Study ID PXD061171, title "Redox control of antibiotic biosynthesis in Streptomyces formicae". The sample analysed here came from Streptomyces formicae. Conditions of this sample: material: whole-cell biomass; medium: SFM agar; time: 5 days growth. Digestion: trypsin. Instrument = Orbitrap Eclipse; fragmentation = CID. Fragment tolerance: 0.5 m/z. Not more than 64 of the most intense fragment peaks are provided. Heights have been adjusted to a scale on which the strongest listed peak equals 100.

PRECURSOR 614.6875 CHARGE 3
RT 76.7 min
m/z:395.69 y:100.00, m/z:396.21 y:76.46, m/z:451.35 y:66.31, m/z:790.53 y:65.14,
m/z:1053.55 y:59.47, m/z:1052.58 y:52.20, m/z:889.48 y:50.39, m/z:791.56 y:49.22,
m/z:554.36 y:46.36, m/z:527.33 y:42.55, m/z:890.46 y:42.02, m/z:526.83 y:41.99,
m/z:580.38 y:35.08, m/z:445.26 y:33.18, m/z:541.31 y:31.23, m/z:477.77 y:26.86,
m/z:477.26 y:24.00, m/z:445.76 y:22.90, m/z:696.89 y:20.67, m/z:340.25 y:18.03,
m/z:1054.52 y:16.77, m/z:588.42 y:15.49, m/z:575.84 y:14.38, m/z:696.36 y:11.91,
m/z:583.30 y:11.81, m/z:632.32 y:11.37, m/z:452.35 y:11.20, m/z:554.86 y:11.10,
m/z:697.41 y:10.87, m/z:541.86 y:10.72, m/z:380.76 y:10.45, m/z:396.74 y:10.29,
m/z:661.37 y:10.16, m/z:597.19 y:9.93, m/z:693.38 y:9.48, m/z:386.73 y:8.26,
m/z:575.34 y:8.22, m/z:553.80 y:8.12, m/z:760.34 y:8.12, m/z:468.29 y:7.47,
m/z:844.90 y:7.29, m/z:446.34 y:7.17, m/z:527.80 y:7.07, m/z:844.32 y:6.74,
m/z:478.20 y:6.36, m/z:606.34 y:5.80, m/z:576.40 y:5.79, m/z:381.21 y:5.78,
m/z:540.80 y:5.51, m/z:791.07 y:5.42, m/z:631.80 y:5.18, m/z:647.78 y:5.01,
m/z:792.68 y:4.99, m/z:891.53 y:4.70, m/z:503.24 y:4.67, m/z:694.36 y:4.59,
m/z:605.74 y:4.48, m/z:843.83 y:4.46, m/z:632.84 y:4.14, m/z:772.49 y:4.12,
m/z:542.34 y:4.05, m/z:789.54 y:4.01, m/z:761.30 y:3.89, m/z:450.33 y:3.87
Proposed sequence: (+304.21)-GDLAVEYPLEK(+304.21) - 0.99
Molecular formula: C72[13C]14H138N14[15N]4O25
Calculated mass: 1841.0432 Da
Precursor error: -1.4 ppm
Intensity explained: 39%
Bond coverage: 7 of 10
Protein: Pyruvate kinase (KY5_5549c, A0A291QGB3)
Protein positions: 242-252
Protein's organism: Streptomyces formicae
Neutral mass: 1841.041 Da
Residues whose order the peaks leave open: G1-A4
Marked peaks: 451.35 -> y1 +K(+304.21), 580.38 -> y2 +E, 693.38 -> y3 +L, 790.53 -> y4 +P, 477.77 -> y5 2+ +Y, 541.86 -> y6 2+ +E, 661.37 -> b4, 760.34 -> b5 +V, 380.76 -> b5 2+, 889.48 -> b6 +E, 445.26 -> b6 2+, 1052.58 -> b7 +Y, 526.83 -> b7 2+, 575.34 -> b8 2+ +P, 632.32 -> b9 2+ +L, 696.36 -> b10 2+ +E, 772.49 -> y4-H2O, 468.29 -> y5-H2O 2+, 452.35 -> y1 iso1, 694.36 -> y3 iso1, 761.30 -> b5 iso1